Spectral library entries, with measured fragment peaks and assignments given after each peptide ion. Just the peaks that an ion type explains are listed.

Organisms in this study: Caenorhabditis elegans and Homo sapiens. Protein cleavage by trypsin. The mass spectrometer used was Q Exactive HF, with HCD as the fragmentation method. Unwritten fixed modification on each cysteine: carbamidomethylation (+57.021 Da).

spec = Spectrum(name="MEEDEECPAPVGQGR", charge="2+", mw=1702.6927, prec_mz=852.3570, moz=[175.119,232.141,243.109,261.092,417.224,613.344,781.435,941.464], ab=[52,16,27,38,19,48,100,25], label=["y1+","y2+","internal GQG","b2+","y4+","y6+","y8+","y9+"])
Match confidence: 99%

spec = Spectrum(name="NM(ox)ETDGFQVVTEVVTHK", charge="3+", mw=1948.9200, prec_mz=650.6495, moz=[147.113,173.129,183.113,198.086,201.124,213.087,229.118,231.097,239.114,245.059,262.086,266.161,284.171,312.156,327.203,330.165,385.218,391.128,407.226,429.232,484.289,583.358,646.211,664.226,712.395,794.271,795.438,811.291,813.449,912.517,939.353,1011.589], ab=[44,10,15,11,22,10,18,18,33,11,33,26,53,10,12,19,57,12,13,16,29,40,11,47,25,10,11,13,100,74,25,32], label=["y1+","internal VT-CO","internal VT-H2O","b2-CH4SO+","internal VT","internal ET-H2O","internal EV","internal ET","internal TH","b2-NH3+","b2+","y2-H2O+","y2+","internal VTE-H2O","internal QVV","internal VTE","y3+","b3+","y7++","internal VVTE","y4+","y5+","b6-H2O+","b6+","y6+","b7-NH3+","y7-H2O+","b7+","y7+","y8+","b8+","y9+"])
Match confidence: 99%

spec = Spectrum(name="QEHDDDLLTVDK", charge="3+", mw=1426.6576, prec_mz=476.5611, moz=[101.071,102.056,110.072,129.102,130.087,147.113,244.128,262.140,361.208,361.622,378.141,462.257,483.147,575.340,608.194,722.241,723.223,740.254,836.303,853.331], ab=[20,23,69,93,58,100,18,93,27,17,15,58,20,25,16,22,52,21,9,13], label=["a1+","Imm-E","Imm-H","y1-H2O+","y1-NH3+","y1+","y2-H2O+","y2+","y3+","b6-H2O++","b3-NH3+","y4+","internal HDDD","y5+","b5-NH3+","b6-H2O+","b6-NH3+","b6+","b7-NH3+","b7+"])
Match confidence: 99%

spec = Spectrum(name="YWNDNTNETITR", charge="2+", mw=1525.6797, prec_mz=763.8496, moz=[112.087,136.076,159.092,175.119,230.078,244.093,259.140,276.167,301.128,322.155,350.149,389.252,490.299,619.348,716.358,733.383,834.439,931.445,948.480,1063.505,1159.529,1160.522,1177.545,1363.629], ab=[4,84,44,30,6,4,4,23,7,80,33,6,24,12,5,22,20,5,31,35,7,25,100,4], label=["Imm-R-NH3","Imm-Y","Imm-W","y1+","internal ND","internal NE","y2-NH3+","y2+","internal WN","a2+","b2+","y3+","y4+","y5+","y6-NH3+","y6+","y7+","y8-NH3+","y8+","y9+","y10-H2O+","y10-NH3+","y10+","y11+"])
Match confidence: 99%